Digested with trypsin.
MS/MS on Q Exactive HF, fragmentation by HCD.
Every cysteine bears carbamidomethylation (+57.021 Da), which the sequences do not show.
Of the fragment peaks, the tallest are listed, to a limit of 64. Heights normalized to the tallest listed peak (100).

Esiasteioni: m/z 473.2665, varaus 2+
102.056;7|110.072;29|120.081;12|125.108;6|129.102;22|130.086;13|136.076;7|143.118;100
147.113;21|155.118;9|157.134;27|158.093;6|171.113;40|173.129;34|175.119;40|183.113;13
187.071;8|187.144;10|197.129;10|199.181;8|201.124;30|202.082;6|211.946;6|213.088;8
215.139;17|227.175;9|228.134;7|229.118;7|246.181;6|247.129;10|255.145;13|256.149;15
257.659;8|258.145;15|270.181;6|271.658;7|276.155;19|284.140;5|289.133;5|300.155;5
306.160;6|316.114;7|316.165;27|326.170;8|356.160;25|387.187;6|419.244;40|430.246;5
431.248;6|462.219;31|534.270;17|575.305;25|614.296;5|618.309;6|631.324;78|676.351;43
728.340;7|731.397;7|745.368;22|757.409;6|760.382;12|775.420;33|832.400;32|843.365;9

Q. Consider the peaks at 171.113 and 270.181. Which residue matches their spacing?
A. The gap is 99.068, which matches valine (V), residue mass 99.068.

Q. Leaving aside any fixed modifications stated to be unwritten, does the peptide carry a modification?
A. No modifications to list.

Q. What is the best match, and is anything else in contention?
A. GIVTIGEEK, confident

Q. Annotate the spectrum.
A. y1 = 147.113, y2 = 276.155, y4 = 462.219, y5 = 575.305, y6 = 676.351, y7 = 775.420, b2 = 171.113, b3 = 270.181, y1-H2O = 129.102, y1-NH3 = 130.086, y2-H2O = 258.145, y3-H2O = 387.187, y7-H2O = 757.409, a2 = 143.118, int(IGE) = 300.155, int(GEE) = 316.114, imm. E = 102.056

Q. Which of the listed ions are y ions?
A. y1, y2, y4, y5, y6 and y7.

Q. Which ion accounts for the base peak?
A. The m/z 143.118 peak is a2, meaning the first 2 residues (GI), charge 1+, minus CO.